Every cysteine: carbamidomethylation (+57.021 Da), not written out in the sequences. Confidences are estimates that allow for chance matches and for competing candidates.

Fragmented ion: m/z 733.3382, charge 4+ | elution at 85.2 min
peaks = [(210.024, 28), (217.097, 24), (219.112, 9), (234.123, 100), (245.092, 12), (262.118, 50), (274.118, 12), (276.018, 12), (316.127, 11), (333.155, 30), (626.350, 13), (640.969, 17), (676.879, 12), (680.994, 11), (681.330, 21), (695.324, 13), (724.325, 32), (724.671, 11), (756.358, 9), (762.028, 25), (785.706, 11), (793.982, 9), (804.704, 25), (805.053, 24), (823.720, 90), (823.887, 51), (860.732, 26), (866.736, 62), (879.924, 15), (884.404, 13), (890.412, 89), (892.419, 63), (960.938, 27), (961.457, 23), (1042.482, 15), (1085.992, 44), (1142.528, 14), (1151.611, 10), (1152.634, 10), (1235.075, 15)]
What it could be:
1. NFAEGGAISYHHAQSPMEYAEATHRR, fairly high
Modifications: none; Elemental formula: C126H184N40O40S; Calculated monoisotopic mass: 2929.3314 Da; Precursor error: -2.6 ppm; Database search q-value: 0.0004; Neutral mass: 2929.324 Da; Order taken from the database: N1-F2, A13-R26
Marked peaks: a2 (234.123); y22+++ (823.720); y24+++ (890.412); y15++ (892.419); y23+++ (866.736); y14++ (823.887); b2 (262.118); y18++ (1085.992); y18+++ (724.325); b3 (333.155); y16++ (960.938); y19+++ (762.028); y21+++ (804.704); y16+++ (640.969); y17++ (1042.482); y22++ (1235.075); y19++ (1142.528); y17+++ (695.324); b2-NH3 (245.092); b3-NH3 (316.127); y20+++ (785.706); internal FA (219.112)

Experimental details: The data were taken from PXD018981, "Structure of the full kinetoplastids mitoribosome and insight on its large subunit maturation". Organisms in this study: Leishmania tarentolae and Trypanosoma cruzi cruzi. Digest: trypsin. The instrument used was Q Exactive.